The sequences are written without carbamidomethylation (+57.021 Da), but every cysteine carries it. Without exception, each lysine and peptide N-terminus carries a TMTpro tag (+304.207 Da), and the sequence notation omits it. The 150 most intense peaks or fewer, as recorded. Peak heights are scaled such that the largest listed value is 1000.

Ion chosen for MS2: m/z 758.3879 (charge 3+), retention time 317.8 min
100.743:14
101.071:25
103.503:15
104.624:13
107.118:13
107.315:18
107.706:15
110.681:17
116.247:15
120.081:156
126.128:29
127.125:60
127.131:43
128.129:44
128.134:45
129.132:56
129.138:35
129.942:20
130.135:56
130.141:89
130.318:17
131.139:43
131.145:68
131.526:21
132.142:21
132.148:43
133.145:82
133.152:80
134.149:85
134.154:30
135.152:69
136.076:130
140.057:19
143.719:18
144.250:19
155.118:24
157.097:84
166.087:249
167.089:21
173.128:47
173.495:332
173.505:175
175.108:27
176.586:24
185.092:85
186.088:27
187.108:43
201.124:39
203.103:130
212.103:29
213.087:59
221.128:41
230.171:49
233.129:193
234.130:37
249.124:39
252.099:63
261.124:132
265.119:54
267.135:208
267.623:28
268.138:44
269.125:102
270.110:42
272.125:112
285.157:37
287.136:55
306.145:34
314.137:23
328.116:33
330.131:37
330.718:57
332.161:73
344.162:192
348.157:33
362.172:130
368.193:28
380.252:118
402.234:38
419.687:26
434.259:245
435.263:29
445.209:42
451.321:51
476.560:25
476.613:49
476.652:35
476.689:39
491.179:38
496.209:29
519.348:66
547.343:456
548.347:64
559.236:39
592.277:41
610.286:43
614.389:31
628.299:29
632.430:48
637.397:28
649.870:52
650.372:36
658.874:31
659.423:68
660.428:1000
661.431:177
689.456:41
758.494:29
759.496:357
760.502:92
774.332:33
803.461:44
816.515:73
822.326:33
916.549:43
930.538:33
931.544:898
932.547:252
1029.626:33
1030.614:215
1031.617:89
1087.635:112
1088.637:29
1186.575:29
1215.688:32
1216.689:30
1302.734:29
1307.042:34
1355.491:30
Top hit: EILVGDVGQTVDDPYTTF [99%]
Elemental formula: C96[13C]7H158N20[15N]2O35
Calculated mass: 2272.1435 Da
Share of listed intensity explained: 71%
Bonds covered: 11 of 17
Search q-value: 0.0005
Species: Mus musculus
Neutral mass: 2272.142 Da
Residues whose order the peaks leave open: V4-G5, T10-D13, P14-T16
Peak labels:
Q immonium: 101.071
F immonium: 120.081
tag reporter: 126.128
tag reporter: 127.125
tag reporter: 127.131
tag reporter: 128.129
tag reporter: 128.134
tag reporter: 129.132
tag reporter: 129.138
tag reporter: 130.135
tag reporter: 130.141
tag reporter: 131.139
tag reporter: 131.145
tag reporter: 132.142
tag reporter: 132.148
tag reporter: 133.145
tag reporter: 133.152
tag reporter: 134.149
tag reporter: 134.154
tag reporter: 135.152
Y immonium: 136.076
VG internal: 157.097
y1: 166.087
y1 iso1: 167.089
TV-CO internal: 173.128
TT-CO internal: 175.108
DP-CO internal: 185.092
GQ internal: 186.088
TV internal: 201.124
TT internal: 203.103
DP internal: 213.087
PY-CO internal: 233.129
PY-CO internal iso1: 234.130
y2-H2O: 249.124
PY internal: 261.124
YT internal: 265.119
y2: 267.135
y2 iso1: 268.138
GQT-H2O internal: 269.125
VGD internal: 272.125
VGQ internal: 285.157
GQT internal: 287.136
DDP internal: 328.116
VDD internal: 330.131
PYT-H2O internal: 344.162
PYT internal: 362.172
b1: 434.259
b1 iso1: 435.263
DDPY internal: 491.179
a2: 519.348
b2: 547.343
b2 iso1: 548.347
y5-H2O: 610.286
y5: 628.299
a3: 632.430
b3: 660.428
b3 iso1: 661.431
b5: 816.515
b6: 931.544
b6 iso1: 932.547
b7: 1030.614
b7 iso1: 1031.617
b8: 1087.635
b8 iso1: 1088.637
b9: 1215.688
b9 iso1: 1216.689

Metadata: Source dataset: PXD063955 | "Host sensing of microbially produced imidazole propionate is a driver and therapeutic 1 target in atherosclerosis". Sample species: Mus musculus. Proteins were digested with trypsin. The measurements used Orbitrap Fusion as the mass spectrometer and HCD for fragmentation.